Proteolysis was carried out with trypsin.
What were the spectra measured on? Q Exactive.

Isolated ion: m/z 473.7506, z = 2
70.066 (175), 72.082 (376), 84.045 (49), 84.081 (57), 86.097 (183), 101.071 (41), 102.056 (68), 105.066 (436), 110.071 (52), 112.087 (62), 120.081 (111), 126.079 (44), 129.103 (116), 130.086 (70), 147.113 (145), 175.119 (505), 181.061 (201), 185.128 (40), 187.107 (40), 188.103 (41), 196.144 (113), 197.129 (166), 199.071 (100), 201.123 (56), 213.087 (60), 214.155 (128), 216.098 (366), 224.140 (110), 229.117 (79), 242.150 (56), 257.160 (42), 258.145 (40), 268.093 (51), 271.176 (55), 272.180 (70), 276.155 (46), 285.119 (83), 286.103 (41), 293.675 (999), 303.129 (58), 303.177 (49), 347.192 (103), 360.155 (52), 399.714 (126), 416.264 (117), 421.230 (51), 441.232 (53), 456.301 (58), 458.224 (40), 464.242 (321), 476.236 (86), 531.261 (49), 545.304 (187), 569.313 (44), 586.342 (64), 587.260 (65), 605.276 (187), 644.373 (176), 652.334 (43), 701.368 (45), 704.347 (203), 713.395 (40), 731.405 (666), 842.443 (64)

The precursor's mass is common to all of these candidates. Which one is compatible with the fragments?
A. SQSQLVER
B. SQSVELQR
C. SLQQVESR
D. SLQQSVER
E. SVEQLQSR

B = SQSVELQR. Tally of matched b and y ions: 5 for A, 8 for B, 2 for C, 2 for D and 2 for E.

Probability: 99%
Marked peaks:
| m/z | ion |
|---|---|
| 72.082 | imm(V) |
| 84.045 | imm(E-18) |
| 86.097 | imm(L/I) |
| 101.071 | imm(Q) |
| 102.056 | imm(E) |
| 112.087 | imm(R-17) |
| 175.119 | y1 |
| 188.103 | a2 |
| 199.071 | b2-17 |
| 216.098 | b2 |
| 285.119 | b3-18 |
| 286.103 | b3-17 |
| 303.129 | b3 |
| 303.177 | y2 |
| 416.264 | y3 |
| 421.230 | y7-18^2 |
| 545.304 | y4 |
| 644.373 | y5 |
| 713.395 | y6-18 |
| 731.405 | y6 |
| 842.443 | y7-17 |